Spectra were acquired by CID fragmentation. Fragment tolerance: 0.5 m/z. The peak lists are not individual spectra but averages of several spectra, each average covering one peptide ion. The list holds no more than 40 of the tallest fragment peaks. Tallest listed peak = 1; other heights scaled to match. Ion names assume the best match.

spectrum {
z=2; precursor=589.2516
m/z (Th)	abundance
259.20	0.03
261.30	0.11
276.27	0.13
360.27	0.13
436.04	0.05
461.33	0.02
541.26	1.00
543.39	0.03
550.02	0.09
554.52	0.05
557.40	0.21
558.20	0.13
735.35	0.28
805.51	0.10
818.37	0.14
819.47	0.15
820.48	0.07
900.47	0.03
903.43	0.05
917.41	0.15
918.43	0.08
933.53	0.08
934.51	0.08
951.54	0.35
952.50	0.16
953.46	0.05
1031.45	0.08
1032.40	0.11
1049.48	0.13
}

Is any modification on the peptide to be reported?
Yes, the peptide bears phosphorylation on S3.

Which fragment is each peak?
259.20: b2-NH3+
261.30: y2+
276.27: b2+
360.27: y3+
541.26: b4-NH3+
735.35: y6+
818.37: b6+
819.47: b7-H3PO4+
820.48: b7-H3PO4+ isotope
900.47: b7-NH3+
917.41: b7+
918.43: b7+ isotope
933.53: b8-H3PO4+
951.54: y8-H3PO4+
952.50: y8-H3PO4+ isotope
1032.40: y8-NH3+
1049.48: y8+

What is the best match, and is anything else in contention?
KFS(+79.97)DMEVNK (confidence 0.99)

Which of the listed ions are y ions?
y2, y3, y6 and y8.

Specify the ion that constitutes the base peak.
Identity of m/z 541.26: b4-NH3+ - the first 4 residues (KFSD), charge 1+ after loss of ammonia.

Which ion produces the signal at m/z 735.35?
The peak at m/z 735.35 is y6+: the last 6 residues (DMEVNK), charge 1+.